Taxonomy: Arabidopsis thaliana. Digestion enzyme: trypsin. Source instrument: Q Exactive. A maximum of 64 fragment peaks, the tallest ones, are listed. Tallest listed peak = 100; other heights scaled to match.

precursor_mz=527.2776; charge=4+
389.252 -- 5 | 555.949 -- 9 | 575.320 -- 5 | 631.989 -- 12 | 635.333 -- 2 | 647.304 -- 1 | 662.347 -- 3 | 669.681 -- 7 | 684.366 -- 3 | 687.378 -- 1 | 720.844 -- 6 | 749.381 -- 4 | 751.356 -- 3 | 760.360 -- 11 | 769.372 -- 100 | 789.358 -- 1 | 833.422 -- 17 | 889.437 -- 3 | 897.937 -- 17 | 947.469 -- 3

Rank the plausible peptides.
VIVEKPFGRDSESSGELTR
ID confidence: 99%

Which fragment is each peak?
y3 (389.252) | y15+++ (555.949) | y5 (575.320) | y17+++ (631.989) | y12++ (647.304) | y6 (662.347) | y18+++ (669.681) | y13++ (720.844) | y7 (749.381) | y14-H2O++ (760.360) | y14++ (769.372) | y15++ (833.422) | y16-NH3++ (889.437) | y16++ (897.937) | y17++ (947.469)

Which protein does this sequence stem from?
Glucose-6-phosphate 1-dehydrogenase 1, chloroplastic (G6PD1, Q43727), residues 230 to 248 (other genes whose proteins hold it: 5).